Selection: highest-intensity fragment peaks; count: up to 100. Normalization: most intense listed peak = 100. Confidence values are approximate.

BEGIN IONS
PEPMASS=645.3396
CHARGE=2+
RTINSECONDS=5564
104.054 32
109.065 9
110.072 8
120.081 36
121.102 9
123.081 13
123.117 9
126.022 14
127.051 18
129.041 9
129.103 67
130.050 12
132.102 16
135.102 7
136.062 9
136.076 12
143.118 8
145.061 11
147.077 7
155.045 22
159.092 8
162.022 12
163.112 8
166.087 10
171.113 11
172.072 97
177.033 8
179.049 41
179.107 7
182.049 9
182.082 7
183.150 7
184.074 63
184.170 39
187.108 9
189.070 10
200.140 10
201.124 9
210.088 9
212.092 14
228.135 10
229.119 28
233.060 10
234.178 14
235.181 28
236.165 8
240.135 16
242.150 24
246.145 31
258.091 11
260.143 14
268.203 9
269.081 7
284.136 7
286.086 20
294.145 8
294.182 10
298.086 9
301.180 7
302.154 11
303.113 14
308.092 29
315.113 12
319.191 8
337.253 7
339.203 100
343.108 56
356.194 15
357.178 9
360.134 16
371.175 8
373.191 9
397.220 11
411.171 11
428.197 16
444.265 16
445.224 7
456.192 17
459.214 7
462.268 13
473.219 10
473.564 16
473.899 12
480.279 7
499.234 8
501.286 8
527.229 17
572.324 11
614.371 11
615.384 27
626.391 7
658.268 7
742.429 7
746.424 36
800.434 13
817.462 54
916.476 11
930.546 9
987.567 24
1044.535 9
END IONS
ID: GNMGLAMKLQNL (99%)
Mods: none
Chemical formula: C54H96N16O16S2
Protein match: Sterol carrier protein 2 (Scp2, P32020)
Location: 527-538
Measured neutral mass: 1288.665 Da
Order not fixed by the main ion series: G1-N2, K8-L9
Ion assignments: 132.10 is y1; 246.15 is y2; 615.38 is y5; 746.42 is y6; 817.46 is y7; 930.55 is y8; 987.57 is y9; 172.07 is b2; 303.11 is b3; 360.13 is b4; 473.22 is b5; 916.48 is b9; 1044.54 is b10; 228.14 is y2-H2O; 229.12 is y2-NH3; 356.19 is y3-H2O; 357.18 is y3-NH3; 800.43 is y7-NH3; 155.05 is b2-NH3; 286.09 is b3-NH3; 343.11 is b4-NH3; 456.19 is b5-NH3; 527.23 is b6-NH3; 658.27 is b7-NH3; 445.22 is a5; 242.15 is GLA internal; 302.15 is MGL internal; 373.19 is MGLA internal; 444.27 is LAMK internal; 501.29 is MKLQ internal; 104.05 is immonium M

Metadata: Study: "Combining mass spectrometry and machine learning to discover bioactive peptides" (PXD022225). Species of origin: Mus musculus. The samples were not digested with a protease. Fragmentation by HCD.